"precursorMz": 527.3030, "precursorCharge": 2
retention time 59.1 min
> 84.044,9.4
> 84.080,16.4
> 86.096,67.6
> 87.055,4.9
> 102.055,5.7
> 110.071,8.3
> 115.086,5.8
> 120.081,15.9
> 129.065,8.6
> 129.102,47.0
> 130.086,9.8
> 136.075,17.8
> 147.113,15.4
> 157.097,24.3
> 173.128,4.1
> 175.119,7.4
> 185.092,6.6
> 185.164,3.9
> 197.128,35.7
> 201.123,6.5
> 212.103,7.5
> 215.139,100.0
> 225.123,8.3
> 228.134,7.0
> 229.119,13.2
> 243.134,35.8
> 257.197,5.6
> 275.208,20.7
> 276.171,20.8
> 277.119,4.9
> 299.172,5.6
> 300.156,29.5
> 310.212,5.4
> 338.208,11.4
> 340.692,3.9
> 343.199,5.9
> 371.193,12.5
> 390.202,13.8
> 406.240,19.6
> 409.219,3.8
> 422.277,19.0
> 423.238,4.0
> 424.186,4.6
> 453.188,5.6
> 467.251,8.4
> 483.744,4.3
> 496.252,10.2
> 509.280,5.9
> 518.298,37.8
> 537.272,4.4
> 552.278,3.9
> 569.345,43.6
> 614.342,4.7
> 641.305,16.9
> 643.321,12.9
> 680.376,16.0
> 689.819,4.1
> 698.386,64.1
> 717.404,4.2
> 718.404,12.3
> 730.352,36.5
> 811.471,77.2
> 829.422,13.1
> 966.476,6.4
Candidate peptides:
  EIIEFFKK, probability 99%
Modifications: none
Theoretical neutral mass: 1052.5906 Da
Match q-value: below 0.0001
Source protein: Nuclear transport factor 2 domain-containing protein (KIW84_035797, A0A9D4Y338)
Species: Pisum sativum
Observed mass: 1052.591 Da
Residues the ladder does not order: E1-I2
Fragment ions: immonium E-H2O at 84.044, immonium K-NH3 at 84.080, immonium L/I at 86.096, a1 at 102.055, immonium F at 120.081, y1-H2O at 129.102, y1-NH3 at 130.086, y1 at 147.113, a2 at 215.139, b2-H2O at 225.123, b2 at 243.134, y2-H2O at 257.197, y2 at 275.208, internal-FK at 276.171, internal-EF at 277.119, b3-H2O at 338.208, y5-H2O++ at 340.692, internal-IEF at 390.202, y6++ at 406.240, y3 at 422.277, internal-FFK at 423.238, internal-EFF at 424.186, b4-H2O at 467.251, prec-H2O++ at 518.298, internal-IEFF at 537.272, internal-EFFK at 552.278, y4 at 569.345, y5-H2O at 680.376, y5 at 698.386, y6 at 811.471

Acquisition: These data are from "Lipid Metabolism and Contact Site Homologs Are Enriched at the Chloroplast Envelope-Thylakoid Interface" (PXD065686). The sample comes from Lathyrus oleraceus. Recorded for this sample: material: chloroplast membrane fraction; extract: sucrose gradient membrane fraction, in-gel tryptic digest. Enzyme used for proteolysis: trypsin. Acquisition instrument: Orbitrap Eclipse.